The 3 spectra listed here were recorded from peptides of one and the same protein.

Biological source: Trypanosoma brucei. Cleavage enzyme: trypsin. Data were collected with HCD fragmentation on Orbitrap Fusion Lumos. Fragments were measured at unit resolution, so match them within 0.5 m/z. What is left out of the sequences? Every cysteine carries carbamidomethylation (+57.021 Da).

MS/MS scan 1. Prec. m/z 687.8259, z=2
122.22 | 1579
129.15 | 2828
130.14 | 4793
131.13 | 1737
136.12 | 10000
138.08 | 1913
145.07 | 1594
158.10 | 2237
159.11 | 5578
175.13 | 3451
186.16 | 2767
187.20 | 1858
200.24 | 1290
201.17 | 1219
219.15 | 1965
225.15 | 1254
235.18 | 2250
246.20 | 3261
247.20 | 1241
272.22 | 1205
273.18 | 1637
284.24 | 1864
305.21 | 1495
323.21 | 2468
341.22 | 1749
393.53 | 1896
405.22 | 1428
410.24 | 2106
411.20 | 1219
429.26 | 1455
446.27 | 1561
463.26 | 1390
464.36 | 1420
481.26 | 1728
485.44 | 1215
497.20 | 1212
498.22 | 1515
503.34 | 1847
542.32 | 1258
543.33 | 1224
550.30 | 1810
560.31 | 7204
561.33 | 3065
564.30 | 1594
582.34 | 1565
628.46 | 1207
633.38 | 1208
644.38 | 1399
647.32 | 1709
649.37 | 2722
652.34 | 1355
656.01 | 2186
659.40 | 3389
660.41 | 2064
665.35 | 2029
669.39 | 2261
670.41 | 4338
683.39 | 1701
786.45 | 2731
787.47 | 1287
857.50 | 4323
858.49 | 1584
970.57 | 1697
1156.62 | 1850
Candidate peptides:
1. AM[+15.9949]WLAHVCSQR	0.99
Matched peaks: 159.11 -> immonium W, 175.13 -> y1, 219.15 -> b2, 405.22 -> b3, 429.26 -> y7²⁺, 550.30 -> y4, 649.37 -> y5, 652.34 -> y10²⁺, 786.45 -> y6, 787.47 -> y6 isotope, 857.50 -> y7, 858.49 -> y7 isotope, 970.57 -> y8, 1156.62 -> y9

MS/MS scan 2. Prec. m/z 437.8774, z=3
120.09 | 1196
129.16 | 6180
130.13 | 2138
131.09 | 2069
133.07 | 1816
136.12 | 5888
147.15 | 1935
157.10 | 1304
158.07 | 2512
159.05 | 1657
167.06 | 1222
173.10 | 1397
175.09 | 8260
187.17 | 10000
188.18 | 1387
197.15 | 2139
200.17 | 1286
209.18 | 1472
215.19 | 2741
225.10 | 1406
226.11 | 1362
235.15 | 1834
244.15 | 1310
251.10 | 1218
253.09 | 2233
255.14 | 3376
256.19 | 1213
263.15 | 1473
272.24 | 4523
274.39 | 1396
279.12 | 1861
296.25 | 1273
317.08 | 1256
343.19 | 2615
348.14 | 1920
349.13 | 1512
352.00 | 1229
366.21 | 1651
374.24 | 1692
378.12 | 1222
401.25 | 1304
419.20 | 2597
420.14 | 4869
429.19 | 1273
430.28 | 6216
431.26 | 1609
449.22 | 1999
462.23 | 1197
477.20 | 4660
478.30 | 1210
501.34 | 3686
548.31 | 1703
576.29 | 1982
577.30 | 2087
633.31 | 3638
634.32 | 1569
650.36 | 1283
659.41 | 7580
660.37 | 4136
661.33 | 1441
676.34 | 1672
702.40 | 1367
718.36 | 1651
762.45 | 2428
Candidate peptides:
1. ELDHVGCASAPR	0.99
Matched peaks: 157.10 -> y1-H2O, 175.09 -> y1, 215.19 -> a2, 255.14 -> y2-NH3, 272.24 -> y2, 343.19 -> y3, 430.28 -> y4, 431.26 -> y4 isotope, 477.20 -> b4-H2O, 478.30 -> b4-H2O isotope, 501.34 -> y5, 576.29 -> b5-H2O, 633.31 -> b6-H2O, 634.32 -> b6-H2O isotope, 718.36 -> y7

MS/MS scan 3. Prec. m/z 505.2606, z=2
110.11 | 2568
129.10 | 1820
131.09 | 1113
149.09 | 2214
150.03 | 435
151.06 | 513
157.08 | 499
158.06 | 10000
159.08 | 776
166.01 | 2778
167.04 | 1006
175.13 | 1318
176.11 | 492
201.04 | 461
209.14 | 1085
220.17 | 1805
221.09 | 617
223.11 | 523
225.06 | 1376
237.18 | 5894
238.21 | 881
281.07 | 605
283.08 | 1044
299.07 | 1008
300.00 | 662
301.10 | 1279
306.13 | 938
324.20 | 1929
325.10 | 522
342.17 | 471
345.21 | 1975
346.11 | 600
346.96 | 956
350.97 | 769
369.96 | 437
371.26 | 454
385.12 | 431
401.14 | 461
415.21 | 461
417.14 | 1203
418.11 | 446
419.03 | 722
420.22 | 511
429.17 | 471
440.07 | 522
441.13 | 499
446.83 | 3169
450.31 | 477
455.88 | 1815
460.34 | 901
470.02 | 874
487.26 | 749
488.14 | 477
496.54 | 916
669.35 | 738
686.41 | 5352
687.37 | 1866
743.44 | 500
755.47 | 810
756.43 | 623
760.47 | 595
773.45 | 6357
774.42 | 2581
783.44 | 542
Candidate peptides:
1. VHSPEDVAR	0.99
Matched peaks: 110.11 -> immonium H, 157.08 -> y1-H2O, 175.13 -> y1, 209.14 -> a2, 220.17 -> b2-NH3, 237.18 -> b2, 306.13 -> b3-H2O, 324.20 -> b3, 345.21 -> y3, 446.83 -> y8-H2O²⁺, 455.88 -> y8²⁺, 460.34 -> y4, 496.54 -> precursor-H2O²⁺, 669.35 -> y6-NH3, 686.41 -> y6, 687.37 -> y6 isotope, 773.45 -> y7, 774.42 -> y7 isotope

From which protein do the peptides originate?
Uncharacterized protein (Tb10.70.1620, Q38B62).

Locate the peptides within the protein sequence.
ELDHVGCASAPR (67-78), AMWLAHVCSQR (539-549), VHSPEDVAR (908-916).

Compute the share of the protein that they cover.
Coverage 2% (32/1361 residues).